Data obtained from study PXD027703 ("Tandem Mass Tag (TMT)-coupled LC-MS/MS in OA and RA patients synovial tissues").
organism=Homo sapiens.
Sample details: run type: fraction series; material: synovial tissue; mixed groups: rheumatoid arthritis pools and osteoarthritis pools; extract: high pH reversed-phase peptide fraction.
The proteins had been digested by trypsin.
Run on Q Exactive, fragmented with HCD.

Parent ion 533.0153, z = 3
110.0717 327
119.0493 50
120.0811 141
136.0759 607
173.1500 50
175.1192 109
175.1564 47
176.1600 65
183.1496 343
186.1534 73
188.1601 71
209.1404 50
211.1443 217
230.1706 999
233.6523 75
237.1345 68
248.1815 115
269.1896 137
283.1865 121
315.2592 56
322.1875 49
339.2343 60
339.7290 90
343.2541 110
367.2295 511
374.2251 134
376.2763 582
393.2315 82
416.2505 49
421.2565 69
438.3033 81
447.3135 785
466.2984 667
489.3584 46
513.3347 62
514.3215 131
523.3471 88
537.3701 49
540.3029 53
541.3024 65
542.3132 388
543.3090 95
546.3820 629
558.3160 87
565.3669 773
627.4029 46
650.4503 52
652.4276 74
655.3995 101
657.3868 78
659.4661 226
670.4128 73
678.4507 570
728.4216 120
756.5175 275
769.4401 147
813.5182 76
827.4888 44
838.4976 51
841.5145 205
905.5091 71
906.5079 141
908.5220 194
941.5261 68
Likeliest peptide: (+229.16)-HVVLYPLVAK(+229.16)
Confidence: 99%
Next best: none close
Mods: a TMT 6/10/11-plex tag on the N-terminus and a TMT 6/10/11-plex tag on K10
Formula: C72[13C]8H131N15[15N]2O16
Share of listed intensity explained: 69%
Bonds covered: 9 of 9
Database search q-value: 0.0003
Source protein: AH receptor-interacting protein (AIP, O00170)
Protein's organism: Homo sapiens
Measured neutral mass: 1596.024 Da
Residues whose order the peaks leave open: none
Fragment matches: 376.28 = y1, 447.31 = y2, 546.38 = y3, 659.47 = y4, 756.52 = y5, 367.23 = b1, 466.30 = b2, 233.65 = b2++, 565.37 = b3, 283.19 = b3++, 678.45 = b4, 339.73 = b4++, 841.51 = b5, 421.26 = b5++, 339.23 = a1, 438.30 = a2, 537.37 = a3, 813.52 = a5, 183.15 = PL-CO internal, 211.14 = PL internal, 110.07 = immonium H, 136.08 = immonium Y, 230.17 = tag ion